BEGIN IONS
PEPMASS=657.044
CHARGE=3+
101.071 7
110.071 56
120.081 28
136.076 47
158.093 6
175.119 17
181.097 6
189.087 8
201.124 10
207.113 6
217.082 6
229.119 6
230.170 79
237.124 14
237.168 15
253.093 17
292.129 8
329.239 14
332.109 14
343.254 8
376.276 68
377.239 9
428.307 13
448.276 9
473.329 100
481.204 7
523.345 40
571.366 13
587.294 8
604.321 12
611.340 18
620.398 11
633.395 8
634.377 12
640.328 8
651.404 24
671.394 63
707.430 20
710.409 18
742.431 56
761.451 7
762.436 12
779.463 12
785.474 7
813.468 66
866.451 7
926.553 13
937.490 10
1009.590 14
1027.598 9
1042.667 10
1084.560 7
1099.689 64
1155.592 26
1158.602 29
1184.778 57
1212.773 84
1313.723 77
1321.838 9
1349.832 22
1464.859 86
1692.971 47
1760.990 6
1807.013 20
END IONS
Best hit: (tmt)-VVQDAALTYQQFK(tmt)
Conf.: 99%
Modified residues: a TMT 6/10/11-plex tag on the N-terminus and a TMT 6/10/11-plex tag on K13
Chemical formula: C85[13C]8H147N19[15N]2O25
Monoisotopic mass: 1968.1086 Da
Matched intensity: 38%
Backbone bonds with an ion: 11 of 12
Source protein: Envoplakin (EVPL, Q92817)
Species: Homo sapiens
Neutral mass: 1968.110 Da
Order not shown by the fragments: Q3-D4
Ion assignments: 101.071 -> Imm-Q | 120.081 -> Imm-F | 136.076 -> Imm-Y | 230.170 -> cleaved tag | 329.239 -> b1 | 376.276 -> y1 | 428.307 -> b2 | 523.345 -> y2 | 633.395 -> y3-H2O | 634.377 -> y3-NH3 | 651.404 -> y3 | 671.394 -> b4 | 742.431 -> b5 | 761.451 -> y4-H2O | 762.436 -> y4-NH3 | 779.463 -> y4 | 785.474 -> a6 | 813.468 -> b6 | 926.553 -> b7 | 1009.590 -> b8-H2O | 1027.598 -> b8

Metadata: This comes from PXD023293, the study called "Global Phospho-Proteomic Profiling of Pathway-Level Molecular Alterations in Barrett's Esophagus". The sample material stems from Homo sapiens. The sample: material: esophageal biopsy; multiplexed: Barrett's esophagus, paired adjacent normal and non-Barrett's control biopsies. The enzyme used for digestion was trypsin. Mass spectrometer: Q Exactive HF-X. Multiply charged fragments may be listed at their singly charged m/z, since the data were charge-deconvoluted.